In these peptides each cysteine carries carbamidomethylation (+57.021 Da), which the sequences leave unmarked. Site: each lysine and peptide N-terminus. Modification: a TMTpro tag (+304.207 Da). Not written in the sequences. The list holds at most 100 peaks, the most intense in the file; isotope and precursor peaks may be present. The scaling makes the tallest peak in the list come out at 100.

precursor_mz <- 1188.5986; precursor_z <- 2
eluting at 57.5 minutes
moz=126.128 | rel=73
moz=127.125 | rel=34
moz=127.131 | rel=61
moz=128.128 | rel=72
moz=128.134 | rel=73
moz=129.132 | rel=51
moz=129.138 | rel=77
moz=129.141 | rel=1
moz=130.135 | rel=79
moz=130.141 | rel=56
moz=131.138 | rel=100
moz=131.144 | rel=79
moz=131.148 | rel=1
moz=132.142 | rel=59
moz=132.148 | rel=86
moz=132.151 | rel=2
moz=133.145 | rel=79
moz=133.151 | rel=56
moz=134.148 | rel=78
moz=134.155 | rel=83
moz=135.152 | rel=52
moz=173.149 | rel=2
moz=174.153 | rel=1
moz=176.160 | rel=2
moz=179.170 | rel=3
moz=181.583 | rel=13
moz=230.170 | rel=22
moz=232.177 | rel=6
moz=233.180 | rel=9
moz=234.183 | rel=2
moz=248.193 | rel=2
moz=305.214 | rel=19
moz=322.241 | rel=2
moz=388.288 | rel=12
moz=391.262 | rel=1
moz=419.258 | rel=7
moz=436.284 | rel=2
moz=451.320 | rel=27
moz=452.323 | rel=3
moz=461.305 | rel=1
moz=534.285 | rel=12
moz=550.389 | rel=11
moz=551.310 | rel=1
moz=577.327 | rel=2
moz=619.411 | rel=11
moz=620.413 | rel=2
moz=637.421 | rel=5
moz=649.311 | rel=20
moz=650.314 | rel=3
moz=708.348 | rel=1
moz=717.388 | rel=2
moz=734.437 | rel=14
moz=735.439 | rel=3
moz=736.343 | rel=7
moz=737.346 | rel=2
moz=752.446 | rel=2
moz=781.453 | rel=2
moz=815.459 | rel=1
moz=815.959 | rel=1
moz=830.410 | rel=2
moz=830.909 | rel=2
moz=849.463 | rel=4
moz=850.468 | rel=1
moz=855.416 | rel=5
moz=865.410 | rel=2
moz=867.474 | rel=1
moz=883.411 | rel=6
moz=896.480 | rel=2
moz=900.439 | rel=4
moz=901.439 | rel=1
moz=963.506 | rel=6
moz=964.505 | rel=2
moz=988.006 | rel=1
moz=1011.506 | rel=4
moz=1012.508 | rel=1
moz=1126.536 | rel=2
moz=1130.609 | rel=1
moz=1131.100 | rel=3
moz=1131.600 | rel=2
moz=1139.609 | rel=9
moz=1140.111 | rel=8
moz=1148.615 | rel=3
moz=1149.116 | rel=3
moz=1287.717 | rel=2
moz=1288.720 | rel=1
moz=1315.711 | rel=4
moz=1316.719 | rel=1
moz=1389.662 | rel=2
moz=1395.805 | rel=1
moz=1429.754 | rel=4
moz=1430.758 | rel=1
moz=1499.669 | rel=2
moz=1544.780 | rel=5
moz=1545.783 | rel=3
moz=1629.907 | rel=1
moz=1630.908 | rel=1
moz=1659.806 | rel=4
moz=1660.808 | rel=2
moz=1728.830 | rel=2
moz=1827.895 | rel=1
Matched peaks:
mz,ion
451.320,y1
550.389,y2
717.388,y3
419.258,b1
534.285,b2
649.311,b3
736.343,b4
883.411,b5
1315.711,b6
1429.754,b7
1544.780,b8
1659.806,b9
830.410,b9^2
619.411,y3-H3PO4
734.437,y4-H3PO4
849.463,y5-H3PO4
963.506,y6-H3PO4
1395.805,y7-H3PO4
1629.907,y9-H3PO4
815.459,y9-H3PO4^2
1728.830,b10-H3PO4
1827.895,b11-H3PO4
391.262,a1
708.348,a4
855.416,a5
1287.717,a6
1139.609,precursor-H3PO4^2
781.453,int. SFKN
305.214,intact tag
126.128,reporter
127.125,reporter
127.131,reporter
128.128,reporter
128.134,reporter
129.132,reporter
129.138,reporter
129.141,reporter
130.135,reporter
130.141,reporter
131.138,reporter
131.144,reporter
131.148,reporter
132.142,reporter
132.148,reporter
132.151,reporter
133.145,reporter
133.151,reporter
134.148,reporter
134.155,reporter
135.152,reporter
452.323,y1 iso1
620.413,y3-H3PO4 iso1
650.314,b3 iso1
735.439,y4-H3PO4 iso1
737.346,b4 iso1
815.959,y9-H3PO4^2 iso1
830.909,b9^2 iso1
850.468,y5-H3PO4 iso1
964.505,y6-H3PO4 iso1
1140.111,precursor-H3PO4^2 iso1
1288.720,a6 iso1
1316.719,b6 iso1
1430.758,b7 iso1
1545.783,b8 iso1
1630.908,y9-H3PO4 iso1
1660.808,b9 iso1
Call: NDDSFKNDDS[+79.9663]VK, firm, 99%
Molecular formula: C80[13C]21H162N19[15N]6O37P
Calculated mass: 2375.1828 Da
Error: -0.1 ppm
Matched intensity: 92%
Bonds covered: 11 of 11
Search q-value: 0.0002
Protein match: Probable cytosolic iron-sulfur protein assembly protein CIAO1 homolog (PF3D7_1209400, Q8I5V5)
Location: 192-203
Protein's organism: Plasmodium falciparum
Precursor neutral mass: 2375.183 Da
Order not fixed by the main ion series: none

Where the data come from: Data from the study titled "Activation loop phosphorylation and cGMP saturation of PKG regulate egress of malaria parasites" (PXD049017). Derived from Plasmodium falciparum 3D7. Experimental condition: strain: 3D7; material: schizonts; treatment: compound 2 for 2 h then washout for 15 min; extract: phosphopeptides (SMOAC TiO2 and Fe-NTA), high pH reversed-phase fraction; tmt mix: PKG-GFP control, pkg T695A and pkg T695E lines (rapamycin treated), 3 biological x 2 technical replicates; fraction: 4. Proteins were cut into peptides with trypsin. Fragment spectra were generated by HCD and measured on Orbitrap Eclipse.